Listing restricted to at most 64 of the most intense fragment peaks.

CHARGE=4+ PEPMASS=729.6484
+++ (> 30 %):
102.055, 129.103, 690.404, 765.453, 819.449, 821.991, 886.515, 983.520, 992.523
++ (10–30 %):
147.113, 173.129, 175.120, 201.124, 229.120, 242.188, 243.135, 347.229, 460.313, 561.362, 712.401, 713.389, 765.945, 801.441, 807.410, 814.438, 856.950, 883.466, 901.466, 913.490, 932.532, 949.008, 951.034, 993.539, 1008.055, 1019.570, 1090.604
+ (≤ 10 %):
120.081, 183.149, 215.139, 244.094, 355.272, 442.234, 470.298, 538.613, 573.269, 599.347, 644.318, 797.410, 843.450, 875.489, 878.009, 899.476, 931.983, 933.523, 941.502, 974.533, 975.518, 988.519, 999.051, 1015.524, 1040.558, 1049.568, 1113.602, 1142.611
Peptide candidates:
1. IKIDENTSNEEIARVLASIEETLSIK, 99%
Modifications: none; Monoisotopic mass: 2914.5499 Da; Matched intensity: 84%; Cleavages seen: 22 of 25; Protein: Conserved hypothetical archaeal protein (MMP0059, Q6M158); Observed mass: 2914.564 Da; Order not shown by the fragments: I1-K2, A13-R14, S24-I25
Peak identities:
y7 819.449
y1-H2O 129.103
y6 690.404
b18 2+ 992.523
y15 2+ 821.991
y16 2+ 886.515
b18-H2O 2+ 983.520
y14 2+ 765.453
Imm-E 102.055
y17 2+ 951.034
y5 561.362
b15 2+ 856.950
y3 347.229
b17 2+ 949.008
b16 2+ 913.490
y18 2+ 1008.055
y1 147.113
y8 932.532
b8 901.466
y7-H2O 801.441
y9 1019.570
internal-SI-CO 173.129
b14 2+ 807.410
b2 242.188
y10 1090.604
internal-EI 243.135
internal-SI 201.124
y4 460.313
b6 713.389
internal-ID 229.120
b7 814.438
b8-H2O 883.466
b5 599.347
b14 3+ 538.613
b20 2+ 1113.602
b19-NH3 2+ 1040.558
internal-EN 244.094
y16-NH3 2+ 878.009
b3 355.272
b4 470.298
b8-H2O 2+ 442.234
b9 1015.524
internal-TL 215.139
b7-NH3 797.410
y18-H2O 2+ 999.051

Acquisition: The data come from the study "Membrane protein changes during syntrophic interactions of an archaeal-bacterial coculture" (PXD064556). The study's record names Nitratidesulfovibrio vulgaris str. Hildenborough and Methanococcus maripaludis S2. Proteins were cut into peptides with trypsin. Note that the data were acquired on Orbitrap Exploris 480 with HCD fragmentation.